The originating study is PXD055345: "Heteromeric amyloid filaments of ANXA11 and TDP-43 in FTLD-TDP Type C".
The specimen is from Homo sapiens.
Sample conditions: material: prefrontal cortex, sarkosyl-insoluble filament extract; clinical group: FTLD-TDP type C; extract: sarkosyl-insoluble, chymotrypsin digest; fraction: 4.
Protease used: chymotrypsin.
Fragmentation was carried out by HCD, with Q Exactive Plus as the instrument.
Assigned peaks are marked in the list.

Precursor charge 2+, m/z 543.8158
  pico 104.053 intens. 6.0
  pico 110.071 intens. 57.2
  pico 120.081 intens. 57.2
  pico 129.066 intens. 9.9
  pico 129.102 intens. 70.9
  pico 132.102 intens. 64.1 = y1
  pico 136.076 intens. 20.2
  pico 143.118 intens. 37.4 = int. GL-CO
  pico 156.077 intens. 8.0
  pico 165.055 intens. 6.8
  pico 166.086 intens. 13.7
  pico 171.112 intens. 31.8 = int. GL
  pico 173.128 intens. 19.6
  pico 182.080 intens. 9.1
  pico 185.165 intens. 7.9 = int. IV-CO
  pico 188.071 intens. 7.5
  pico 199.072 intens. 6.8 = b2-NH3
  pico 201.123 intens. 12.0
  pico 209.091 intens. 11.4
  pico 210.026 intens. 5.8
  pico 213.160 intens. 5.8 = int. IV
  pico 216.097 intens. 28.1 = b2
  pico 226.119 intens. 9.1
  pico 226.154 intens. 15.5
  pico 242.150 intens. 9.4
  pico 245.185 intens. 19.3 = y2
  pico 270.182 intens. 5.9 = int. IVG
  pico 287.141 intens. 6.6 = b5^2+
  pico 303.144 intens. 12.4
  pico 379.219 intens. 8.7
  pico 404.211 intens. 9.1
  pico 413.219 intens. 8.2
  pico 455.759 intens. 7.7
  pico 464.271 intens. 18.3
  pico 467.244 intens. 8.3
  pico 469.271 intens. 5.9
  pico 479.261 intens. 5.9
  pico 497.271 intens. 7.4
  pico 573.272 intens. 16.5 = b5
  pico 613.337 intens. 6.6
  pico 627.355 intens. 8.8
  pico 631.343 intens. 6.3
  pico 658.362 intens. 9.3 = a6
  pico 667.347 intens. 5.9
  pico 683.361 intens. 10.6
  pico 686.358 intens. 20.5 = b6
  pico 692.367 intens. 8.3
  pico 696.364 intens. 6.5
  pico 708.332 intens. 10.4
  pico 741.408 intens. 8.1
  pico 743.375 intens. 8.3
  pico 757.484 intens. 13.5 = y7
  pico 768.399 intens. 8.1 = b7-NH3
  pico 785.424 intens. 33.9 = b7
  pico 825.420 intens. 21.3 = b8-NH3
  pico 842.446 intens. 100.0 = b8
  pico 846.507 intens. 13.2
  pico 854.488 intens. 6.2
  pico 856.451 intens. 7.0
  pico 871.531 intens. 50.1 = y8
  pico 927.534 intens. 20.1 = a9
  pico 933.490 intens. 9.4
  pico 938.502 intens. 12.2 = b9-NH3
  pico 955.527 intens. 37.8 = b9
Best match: TNNSRIVGLL (very high, 99%)
Mods: none | Precursor mass error: -2.1 ppm | Bonds covered: 7 of 9 | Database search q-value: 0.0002 | From protein: Cytosolic carboxypeptidase 1 (AGTPBP1, Q9UPW5) | Residues: 13-22 | Species: Homo sapiens